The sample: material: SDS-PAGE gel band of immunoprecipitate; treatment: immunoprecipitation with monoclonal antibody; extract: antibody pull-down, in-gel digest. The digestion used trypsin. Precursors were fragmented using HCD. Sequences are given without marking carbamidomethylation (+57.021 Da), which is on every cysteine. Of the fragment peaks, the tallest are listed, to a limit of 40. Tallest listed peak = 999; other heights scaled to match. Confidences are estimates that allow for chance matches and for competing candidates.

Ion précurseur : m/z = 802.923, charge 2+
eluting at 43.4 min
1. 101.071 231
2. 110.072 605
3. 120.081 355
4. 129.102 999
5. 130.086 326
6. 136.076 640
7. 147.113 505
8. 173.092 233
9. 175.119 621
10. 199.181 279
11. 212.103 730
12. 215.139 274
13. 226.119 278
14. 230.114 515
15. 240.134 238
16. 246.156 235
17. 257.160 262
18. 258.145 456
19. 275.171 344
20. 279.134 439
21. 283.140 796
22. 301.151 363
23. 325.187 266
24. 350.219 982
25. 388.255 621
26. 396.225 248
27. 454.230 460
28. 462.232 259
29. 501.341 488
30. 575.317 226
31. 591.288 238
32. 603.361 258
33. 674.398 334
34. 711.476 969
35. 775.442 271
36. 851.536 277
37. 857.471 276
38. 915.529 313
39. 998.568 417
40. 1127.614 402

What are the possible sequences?
GATALEM[+15.9949]GM[+15.9949]PLLLQK, probability 99%

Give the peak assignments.
ion	m/z
y(1)	147.113
y(2)	275.171
y(3)	388.255
y(4)	501.341
y(6)	711.476
y(8)	915.529
b(3)	230.114
b(4)	301.151
y(1)-H2O	129.102
y(1)-NH3	130.086
y(2)-H2O	257.160
y(2)-NH3	258.145
y(8)-CH4SO	851.536
y(9)-CH4SO	998.568
y(10)-CH4SO	1127.614
b(3)-H2O	212.103
b(4)-H2O	283.140
b(5)-H2O	396.225
a(2)	101.071
internal-AT	173.092

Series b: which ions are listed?
b3 and b4.